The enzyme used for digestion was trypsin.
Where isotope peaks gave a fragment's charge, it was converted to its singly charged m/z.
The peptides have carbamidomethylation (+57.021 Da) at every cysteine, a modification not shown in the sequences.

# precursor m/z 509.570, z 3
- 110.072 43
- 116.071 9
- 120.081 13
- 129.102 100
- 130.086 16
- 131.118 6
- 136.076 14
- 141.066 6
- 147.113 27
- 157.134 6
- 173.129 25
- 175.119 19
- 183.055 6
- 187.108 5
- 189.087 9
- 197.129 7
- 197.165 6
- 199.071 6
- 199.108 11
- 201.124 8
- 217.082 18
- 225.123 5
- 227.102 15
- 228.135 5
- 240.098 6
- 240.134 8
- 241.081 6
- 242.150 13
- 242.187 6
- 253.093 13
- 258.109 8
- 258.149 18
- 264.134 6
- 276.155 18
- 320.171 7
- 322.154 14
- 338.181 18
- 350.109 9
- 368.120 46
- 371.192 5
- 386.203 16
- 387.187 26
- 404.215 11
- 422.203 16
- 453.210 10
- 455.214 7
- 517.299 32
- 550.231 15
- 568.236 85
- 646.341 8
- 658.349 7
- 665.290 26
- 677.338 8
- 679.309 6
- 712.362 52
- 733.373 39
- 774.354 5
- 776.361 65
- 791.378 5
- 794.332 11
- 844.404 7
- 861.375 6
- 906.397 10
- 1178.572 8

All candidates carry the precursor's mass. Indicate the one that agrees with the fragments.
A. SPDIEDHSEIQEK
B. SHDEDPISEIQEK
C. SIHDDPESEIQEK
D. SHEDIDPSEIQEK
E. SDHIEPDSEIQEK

Answer: C

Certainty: firm, 99%
Peak identities:
- y(1) +K, 147.11
- y(2) +E, 276.16
- y(3) +Q, 404.22
- y(4) +I, 517.30
- y(5) +E, 646.34
- y(6) +S, 733.37
- b(2) +SI, 201.12
- b(3) +H, 338.18
- b(4) +D, 453.21
- b(5) +D, 568.24
- b(6) +P, 665.29
- b(7) +E, 794.33
- y(1)-H2O, 129.10
- y(1)-NH3, 130.09
- y(3)-H2O, 386.20
- y(3)-NH3, 387.19
- y(7)-H2O, 844.40
- b(3)-H2O, 320.17
- b(5)-H2O, 550.23
- a(2), 173.13
- internal ES-CO, 189.09
- internal ES-H2O, 199.07
- internal PE-CO, 199.11
- internal ES, 217.08
- internal PE, 227.10
- internal QE-H2O, 240.10
- internal IQ, 242.15
- internal HD, 253.09
- internal QE, 258.11
- internal HDD, 368.12
- internal EIQ, 371.19
- immonium H, 110.07